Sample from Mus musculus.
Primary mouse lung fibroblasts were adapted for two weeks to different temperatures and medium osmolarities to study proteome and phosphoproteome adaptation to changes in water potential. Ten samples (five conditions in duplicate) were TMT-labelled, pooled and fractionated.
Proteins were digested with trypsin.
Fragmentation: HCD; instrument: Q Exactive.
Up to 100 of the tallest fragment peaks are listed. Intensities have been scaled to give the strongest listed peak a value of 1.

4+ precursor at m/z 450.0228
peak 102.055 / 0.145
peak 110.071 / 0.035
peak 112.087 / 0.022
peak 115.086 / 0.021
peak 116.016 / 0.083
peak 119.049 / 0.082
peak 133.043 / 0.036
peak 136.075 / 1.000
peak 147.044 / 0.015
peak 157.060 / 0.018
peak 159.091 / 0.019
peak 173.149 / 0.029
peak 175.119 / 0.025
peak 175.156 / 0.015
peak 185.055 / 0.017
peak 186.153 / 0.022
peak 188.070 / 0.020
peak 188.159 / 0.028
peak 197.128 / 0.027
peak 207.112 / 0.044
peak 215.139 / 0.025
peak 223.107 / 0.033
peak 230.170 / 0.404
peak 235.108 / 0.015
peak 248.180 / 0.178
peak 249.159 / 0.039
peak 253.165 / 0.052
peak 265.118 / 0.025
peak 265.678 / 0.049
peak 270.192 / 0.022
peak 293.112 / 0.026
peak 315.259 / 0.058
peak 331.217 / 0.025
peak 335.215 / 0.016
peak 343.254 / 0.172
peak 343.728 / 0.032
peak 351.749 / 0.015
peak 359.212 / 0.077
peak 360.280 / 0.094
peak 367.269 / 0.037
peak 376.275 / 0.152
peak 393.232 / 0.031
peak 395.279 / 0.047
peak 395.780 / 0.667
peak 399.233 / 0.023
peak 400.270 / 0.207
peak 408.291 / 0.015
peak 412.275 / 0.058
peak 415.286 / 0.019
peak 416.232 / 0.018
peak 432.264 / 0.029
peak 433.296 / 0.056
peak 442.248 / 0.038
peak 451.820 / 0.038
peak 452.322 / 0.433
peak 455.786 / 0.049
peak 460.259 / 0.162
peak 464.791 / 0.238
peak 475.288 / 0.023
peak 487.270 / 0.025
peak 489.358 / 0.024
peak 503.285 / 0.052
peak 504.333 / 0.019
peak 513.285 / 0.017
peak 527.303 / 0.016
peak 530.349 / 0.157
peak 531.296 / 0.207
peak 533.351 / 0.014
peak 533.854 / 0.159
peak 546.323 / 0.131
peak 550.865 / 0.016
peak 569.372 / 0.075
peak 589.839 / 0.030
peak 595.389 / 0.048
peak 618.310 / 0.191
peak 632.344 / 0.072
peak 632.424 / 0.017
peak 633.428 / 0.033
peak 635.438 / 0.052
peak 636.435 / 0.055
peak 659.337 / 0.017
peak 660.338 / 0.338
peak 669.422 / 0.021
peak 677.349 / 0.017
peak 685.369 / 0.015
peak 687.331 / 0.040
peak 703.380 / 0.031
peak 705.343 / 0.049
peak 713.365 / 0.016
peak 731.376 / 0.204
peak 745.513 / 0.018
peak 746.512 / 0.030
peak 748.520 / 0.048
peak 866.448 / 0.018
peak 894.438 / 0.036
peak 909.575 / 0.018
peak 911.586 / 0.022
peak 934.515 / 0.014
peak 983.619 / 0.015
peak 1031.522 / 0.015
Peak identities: 376.275 is y1 +K[+229.1629]; 367.269 is y2++ +K[+229.1629]; 395.780 is y3++ +G; 452.322 is y4++ +L; 533.854 is y5++ +Y; 569.372 is y6++ +A; 359.212 is b1 +[+229.1629]-E; 460.259 is b2 +T; 531.296 is b3 +A; 660.338 is b4 +E; 731.376 is b5 +A; 894.438 is b6 +Y; 442.248 is b2-H2O; 513.285 is b3-H2O; 713.365 is b5-H2O; 331.217 is a1; 432.264 is a2; 632.344 is a4; 703.380 is a5; 866.448 is a6; 207.112 is int(AY-CO); 235.108 is int(AY); 415.286 is int(GK[+229.1629]); 102.055 is E immonium; 136.075 is Y immonium; 230.170 is tag ion
Rank 1: [+229.1629]-ETAEAYLGK[+229.1629]K[+229.1629]
Chance of being right: 99%
Not ruled out: none found
Modified residues: a TMT 6/10/11-plex tag on the N-terminus, a TMT 6/10/11-plex tag on K9 and a TMT 6/10/11-plex tag on K10
Explained intensity: 57%
Cleavages seen: 9 of 9
Source protein: Endoplasmic reticulum chaperone BiP (Hspa5, P20029)
Protein positions: 156-165
Measured neutral mass: 1796.062 Da